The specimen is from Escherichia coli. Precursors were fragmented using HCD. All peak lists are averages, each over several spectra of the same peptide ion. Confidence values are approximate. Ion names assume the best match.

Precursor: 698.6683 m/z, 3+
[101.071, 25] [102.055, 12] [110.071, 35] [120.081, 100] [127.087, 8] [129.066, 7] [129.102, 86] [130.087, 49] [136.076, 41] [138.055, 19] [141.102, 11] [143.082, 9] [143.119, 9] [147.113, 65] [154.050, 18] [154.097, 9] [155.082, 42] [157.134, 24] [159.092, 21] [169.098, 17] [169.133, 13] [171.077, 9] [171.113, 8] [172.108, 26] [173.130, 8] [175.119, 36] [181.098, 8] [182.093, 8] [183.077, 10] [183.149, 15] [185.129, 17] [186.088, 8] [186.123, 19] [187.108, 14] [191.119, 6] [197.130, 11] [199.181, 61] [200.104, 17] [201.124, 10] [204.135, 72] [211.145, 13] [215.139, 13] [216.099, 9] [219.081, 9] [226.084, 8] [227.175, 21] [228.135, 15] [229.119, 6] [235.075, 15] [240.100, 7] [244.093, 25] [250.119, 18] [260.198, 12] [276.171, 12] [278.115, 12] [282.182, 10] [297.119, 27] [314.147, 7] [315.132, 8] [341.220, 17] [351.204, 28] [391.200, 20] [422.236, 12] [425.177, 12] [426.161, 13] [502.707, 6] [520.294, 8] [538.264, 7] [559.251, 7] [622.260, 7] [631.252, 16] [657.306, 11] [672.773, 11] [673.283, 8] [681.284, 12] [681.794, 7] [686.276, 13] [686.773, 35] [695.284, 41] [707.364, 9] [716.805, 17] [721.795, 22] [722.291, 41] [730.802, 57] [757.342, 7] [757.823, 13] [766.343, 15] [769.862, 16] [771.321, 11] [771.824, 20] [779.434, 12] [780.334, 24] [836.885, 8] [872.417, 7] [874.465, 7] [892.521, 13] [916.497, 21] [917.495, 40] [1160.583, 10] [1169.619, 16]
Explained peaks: {"147.113": "y1 +K", "204.135": "y2 +G", "351.204": "y3 +F", "422.236": "y4 +A", "872.417": "y8", "657.306": "y12^2", "769.862": "y15^2 +PGA", "200.104": "b2 +QA", "314.147": "b3 +N", "129.102": "y1-H2O", "130.087": "y1-NH3", "186.123": "y2-H2O", "187.108": "y2-NH3", "182.093": "b2-H2O", "183.077": "b2-NH3", "297.119": "b3-NH3", "425.177": "b4-H2O", "426.161": "b4-NH3", "538.264": "b5-H2O", "101.071": "a1", "172.108": "a2", "315.132": "int ANE", "102.055": "immonium E", "120.081": "immonium F"}
Candidate sequences:
  QANELPGAPSQEEAVIAFGK with a potassium ion in place of a proton (+37.956 Da) (unlocalised) 90%
Protein match: DNA-binding dual transcriptional regulator OmpR (ompR, P0AA16)